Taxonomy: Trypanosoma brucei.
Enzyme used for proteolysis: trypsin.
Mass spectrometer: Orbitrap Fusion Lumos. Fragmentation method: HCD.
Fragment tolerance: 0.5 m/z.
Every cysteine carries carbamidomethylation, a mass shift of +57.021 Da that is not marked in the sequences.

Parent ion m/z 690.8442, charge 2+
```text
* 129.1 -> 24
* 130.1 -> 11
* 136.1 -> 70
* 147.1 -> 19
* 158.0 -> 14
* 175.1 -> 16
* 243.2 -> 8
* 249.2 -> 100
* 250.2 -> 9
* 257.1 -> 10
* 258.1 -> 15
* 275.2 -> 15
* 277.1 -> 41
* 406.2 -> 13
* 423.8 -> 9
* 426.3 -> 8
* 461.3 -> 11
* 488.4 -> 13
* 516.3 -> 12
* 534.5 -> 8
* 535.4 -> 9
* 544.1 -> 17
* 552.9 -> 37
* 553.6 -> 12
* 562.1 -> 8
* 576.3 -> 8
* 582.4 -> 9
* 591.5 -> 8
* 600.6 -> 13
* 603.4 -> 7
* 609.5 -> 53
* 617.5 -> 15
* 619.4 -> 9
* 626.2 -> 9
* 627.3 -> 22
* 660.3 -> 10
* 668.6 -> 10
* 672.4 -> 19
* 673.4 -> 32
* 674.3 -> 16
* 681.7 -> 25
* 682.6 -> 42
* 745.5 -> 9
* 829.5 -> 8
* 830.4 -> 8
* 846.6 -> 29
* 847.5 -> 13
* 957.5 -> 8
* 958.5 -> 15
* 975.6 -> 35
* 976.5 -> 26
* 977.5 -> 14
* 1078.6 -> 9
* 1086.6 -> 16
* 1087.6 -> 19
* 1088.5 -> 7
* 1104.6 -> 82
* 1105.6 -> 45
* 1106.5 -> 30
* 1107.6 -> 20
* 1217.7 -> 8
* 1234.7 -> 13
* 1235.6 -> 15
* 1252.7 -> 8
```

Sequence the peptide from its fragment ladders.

In neutral form, the 2+ precursor at m/z 690.8442 has a mass of 1379.674 Da.

For the y series, read from the C-terminus and start from water plus a proton (19.018):
y1 147.1: +128.1 = K/Q
y2 275.2: +128.1 = K/Q
y ion 461.3: +186.1 = a gap consistent with W, or A + D, or E + G, or S + V
y ion 617.5: +156.2 = R
y ion 745.5: +128.0 = K/Q
y ion 846.6: +101.1 = T
y ion 975.6: +129.0 = E
y ion 1104.6: +129.0 = E
y ion 1217.7: +113.1 = L/I
Going from the last y ion to the whole peptide (MH+): 163.0 = Y

b ions in order from the N-terminus, measured from a proton (1.007):
b2 277.1: +276.1 = a gap consistent with E + F, or E + M(+15.99), or L/I + Y
b3 406.2: +129.1 = E
b4 535.4: +129.2 = E
b ion 1234.7: +699.3 = an unresolved gap
From the last b ion to the whole peptide (MH+ - H2O): 128.0 = K/Q

Result: YLEET(K/Q)R[186.1 Da](K/Q)(K/Q), incomplete where a mass is shown. Any L could be I.

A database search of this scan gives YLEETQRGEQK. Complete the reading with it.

- GE: calculated 186.064, observed 186.1
Peptide mass: 1379.668 Da (calculated).

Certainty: near certain, 99%
What each peak is:
- 129.1: y1-18
- 147.1: y1
- 249.2: a2
- 257.1: y2-18
- 258.1: y2-17
- 275.2: y2
- 277.1: b2
- 406.2: b3
- 423.8: y7^2
- 461.3: y4
- 488.4: y8^2
- 535.4: b4
- 552.9: y9^2
- 609.5: y10^2
- 617.5: y5
- 681.7: precursor-18^2
- 745.5: y6
- 829.5: y7-17
- 846.6: y7
- 847.5: y7 M+1
- 957.5: y8-18
- 958.5: y8-17
- 975.6: y8
- 976.5: y8 M+1
- 1086.6: y9-18
- 1087.6: y9-17
- 1104.6: y9
- 1105.6: y9 M+1
- 1217.7: y10
- 1234.7: b10